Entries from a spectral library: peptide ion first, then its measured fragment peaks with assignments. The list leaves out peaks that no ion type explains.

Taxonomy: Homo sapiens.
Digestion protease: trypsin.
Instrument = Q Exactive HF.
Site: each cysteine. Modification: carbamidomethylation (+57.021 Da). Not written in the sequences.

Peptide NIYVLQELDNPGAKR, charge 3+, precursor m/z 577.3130
(101.072, 4) Imm-Q
(136.076, 32) Imm-Y
(175.119, 10) y(1)
(185.165, 11) internal VL-CO
(200.139, 100) a(2)
(213.159, 3) internal VL
(226.118, 4) internal PGA
(228.134, 21) b(2)
(235.144, 32) internal YV-CO
(242.150, 15) internal LQ
(258.110, 3) internal QE
(263.139, 26) internal YV
(264.664, 3) y(5)++
(303.210, 3) y(2)
(371.192, 6) internal LQE
(391.199, 5) b(3)
(528.329, 20) y(5)
(555.289, 15) y(10)-H2O++
(564.297, 5) y(10)++
(620.837, 6) y(11)++
(625.341, 3) y(6)-NH3
(642.369, 29) y(6)
(751.894, 4) y(13)++
(757.393, 23) y(7)
(870.481, 20) y(8)
(999.527, 24) y(9)
(1110.539, 4) y(10)-NH3
(1127.575, 10) y(10)
(1240.661, 5) y(11)
Estimated probability: 99%